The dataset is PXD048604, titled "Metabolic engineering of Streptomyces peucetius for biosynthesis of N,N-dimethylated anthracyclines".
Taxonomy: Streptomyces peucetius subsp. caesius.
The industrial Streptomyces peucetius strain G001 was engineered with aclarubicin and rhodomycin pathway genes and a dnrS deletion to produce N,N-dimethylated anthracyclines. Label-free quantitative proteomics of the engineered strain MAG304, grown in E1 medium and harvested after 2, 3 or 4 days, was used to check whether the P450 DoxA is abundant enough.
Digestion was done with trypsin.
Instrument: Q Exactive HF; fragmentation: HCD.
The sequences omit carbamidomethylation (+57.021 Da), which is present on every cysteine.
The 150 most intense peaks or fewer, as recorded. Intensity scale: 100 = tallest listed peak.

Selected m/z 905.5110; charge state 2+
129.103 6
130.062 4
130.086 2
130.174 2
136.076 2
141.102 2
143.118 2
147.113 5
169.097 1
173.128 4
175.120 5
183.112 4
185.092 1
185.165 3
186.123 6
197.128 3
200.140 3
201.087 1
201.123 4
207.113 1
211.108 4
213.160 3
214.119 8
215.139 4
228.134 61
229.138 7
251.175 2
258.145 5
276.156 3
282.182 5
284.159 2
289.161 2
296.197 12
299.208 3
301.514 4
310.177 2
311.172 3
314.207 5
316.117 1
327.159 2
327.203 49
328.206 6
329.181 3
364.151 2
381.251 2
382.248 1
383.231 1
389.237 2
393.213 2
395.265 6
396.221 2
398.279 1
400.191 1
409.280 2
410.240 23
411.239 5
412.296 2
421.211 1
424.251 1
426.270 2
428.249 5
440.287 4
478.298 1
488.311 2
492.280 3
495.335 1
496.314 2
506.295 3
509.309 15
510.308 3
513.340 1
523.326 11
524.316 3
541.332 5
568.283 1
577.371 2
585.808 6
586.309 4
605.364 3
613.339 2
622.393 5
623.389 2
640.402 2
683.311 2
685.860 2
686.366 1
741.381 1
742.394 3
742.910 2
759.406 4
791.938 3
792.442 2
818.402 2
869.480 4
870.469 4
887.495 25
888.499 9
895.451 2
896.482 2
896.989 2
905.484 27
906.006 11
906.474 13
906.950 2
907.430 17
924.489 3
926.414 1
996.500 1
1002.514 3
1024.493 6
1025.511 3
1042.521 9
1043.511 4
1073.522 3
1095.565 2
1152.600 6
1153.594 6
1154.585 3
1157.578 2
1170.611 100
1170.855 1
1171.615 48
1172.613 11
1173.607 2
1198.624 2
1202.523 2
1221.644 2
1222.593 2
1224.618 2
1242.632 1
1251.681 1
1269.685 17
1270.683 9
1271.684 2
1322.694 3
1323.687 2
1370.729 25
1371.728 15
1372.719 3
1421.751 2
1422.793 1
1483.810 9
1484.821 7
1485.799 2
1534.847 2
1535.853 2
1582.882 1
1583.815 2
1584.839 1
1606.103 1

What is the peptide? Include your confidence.
INVLTVPADQRDVLEK - very high, 99%

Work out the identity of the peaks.
- 129.10: y1-H2O
- 130.09: y1-NH3
- 141.10: internal-PA-CO
- 147.11: y1
- 169.10: internal-PA
- 173.13: internal-TV-CO
- 183.11: internal-TV-H2O
- 185.17: internal-VL-CO
- 186.12: internal-NV-CO
- 197.13: internal-VP
- 200.14: a2
- 201.12: internal-TV
- 211.11: b2-NH3
- 213.16: internal-VL
- 214.12: internal-NV
- 215.14: internal-LT
- 228.13: b2
- 229.14: b2 isotope
- 258.15: y2-H2O
- 276.16: y2
- 296.20: internal-VLT-H2O
- 299.21: a3
- 310.18: b3-NH3
- 314.21: internal-VLT
- 327.20: b3
- 328.21: b3 isotope
- 389.24: y3
- 400.19: internal-DQR
- 428.25: internal-NVLT
- 440.29: b4
- 488.31: y4
- 513.34: a5
- 523.33: b5-H2O
- 524.32: b5-NH3
- 541.33: b5
- 568.28: internal-PADQR
- 585.81: y10^2
- 586.31: y10^2 isotope
- 622.39: b6-H2O
- 640.40: b6
- 683.31: internal-PADQRD
- 685.86: y12^2
- 686.37: y12^2 isotope
- 742.39: y13^2
- 759.41: b14-NH3^2
- 791.94: y14^2
- 792.44: y14^2 isotope
- 869.48: y7-H2O
- 870.47: y7-NH3
- 887.50: y7
- 888.50: y7 isotope
- 1002.51: y8
- 1152.60: y10-H2O
- 1170.61: y10
- 1171.62: y10 isotope
- 1172.61: y10 2nd isotope
- 1173.61: y10 3rd isotope
- 1251.68: y11-H2O
- 1269.69: y11
- 1270.68: y11 isotope
- 1271.68: y11 2nd isotope
- 1322.69: b12
- 1323.69: b12 isotope
- 1370.73: y12
- 1371.73: y12 isotope
- 1372.72: y12 2nd isotope
- 1421.75: b13
- 1483.81: y13
- 1484.82: y13 isotope
- 1534.85: b14
- 1535.85: b14 isotope
- 1582.88: y14

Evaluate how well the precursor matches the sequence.
Calculated m/z 905.5071 implies an error of +4.3 ppm.

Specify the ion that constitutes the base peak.
Identity of m/z 1170.611: y10 - the last 10 residues (PADQRDVLEK), charge 1+.

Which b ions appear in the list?
b2, b3, b4, b5, b6, b12, b13 and b14.

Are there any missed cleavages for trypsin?
After R11; 1 in total.